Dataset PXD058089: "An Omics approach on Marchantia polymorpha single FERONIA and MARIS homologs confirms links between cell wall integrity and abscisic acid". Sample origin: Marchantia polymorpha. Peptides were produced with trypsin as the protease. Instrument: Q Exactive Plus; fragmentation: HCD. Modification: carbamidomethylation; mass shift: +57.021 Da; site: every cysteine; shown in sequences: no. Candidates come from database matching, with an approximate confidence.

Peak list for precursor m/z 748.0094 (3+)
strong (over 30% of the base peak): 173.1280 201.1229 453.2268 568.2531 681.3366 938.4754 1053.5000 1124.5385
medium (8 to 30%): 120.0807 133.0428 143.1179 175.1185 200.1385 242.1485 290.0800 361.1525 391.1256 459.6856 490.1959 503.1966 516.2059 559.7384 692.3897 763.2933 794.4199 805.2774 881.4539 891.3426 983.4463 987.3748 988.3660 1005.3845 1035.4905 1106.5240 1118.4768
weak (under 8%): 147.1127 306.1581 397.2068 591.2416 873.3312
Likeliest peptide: SLCETGDQNIADGSLLDFMR (prob. 99%)
Mods: only the fixed ones
Formula: C92H148N26O35S2
Error: +1.0 ppm
Backbone bonds with an ion: 17 of 19
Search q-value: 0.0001
Residues whose order the peaks leave open: S1-L2, G6-D7
Assignments:
120.08  immonium F
133.04  immonium C(cam)
173.13  a2
175.12  y1
201.12  b2
290.08  int(CE)
306.16  y2
361.15  b3
391.13  int(CET)
453.23  y3
490.20  b4
568.25  y4
591.24  b5
681.34  y5
763.29  b7
794.42  y6
873.33  b8-H2O
881.45  y7
891.34  b8
938.48  y8
987.37  b9-H2O
988.37  b9-NH3
1005.38  b9
1035.49  y9-H2O
1053.50  y9
1106.52  y10-H2O
1118.48  b10
1124.54  y10